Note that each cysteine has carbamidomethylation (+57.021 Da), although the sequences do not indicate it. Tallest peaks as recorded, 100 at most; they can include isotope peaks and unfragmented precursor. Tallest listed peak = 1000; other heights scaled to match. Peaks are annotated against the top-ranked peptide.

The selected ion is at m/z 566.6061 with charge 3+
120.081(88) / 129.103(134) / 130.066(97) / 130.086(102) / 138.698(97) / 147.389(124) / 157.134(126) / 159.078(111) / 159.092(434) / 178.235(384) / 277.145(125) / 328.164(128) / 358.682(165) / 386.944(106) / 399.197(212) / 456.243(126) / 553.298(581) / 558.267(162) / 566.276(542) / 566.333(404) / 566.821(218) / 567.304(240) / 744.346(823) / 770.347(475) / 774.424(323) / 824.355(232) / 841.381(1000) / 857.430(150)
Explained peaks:
399.197,y3 +HDK
770.347,y6 +NQE
841.381,y7 +A
558.267,b4
744.346,b5 +W
857.430,b6 +I
129.103,y1-18
130.086,y1-17
824.355,y7-17
159.092,immonium W
Potential peptides:
- KWNEWIANQEHDK: 90%
Precursor mass error: +0.4 ppm
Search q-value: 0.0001
Neutral mass: 1696.796 Da
Order not fixed by the main ion series: K1-E4, N8-E10, H11-K13

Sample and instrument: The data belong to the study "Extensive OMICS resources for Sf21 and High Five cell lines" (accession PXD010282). Species in the dataset: Spodoptera frugiperda and Trichoplusia ni. The digestion used trypsin. Where isotope peaks gave a fragment's charge, it was converted to its singly charged m/z.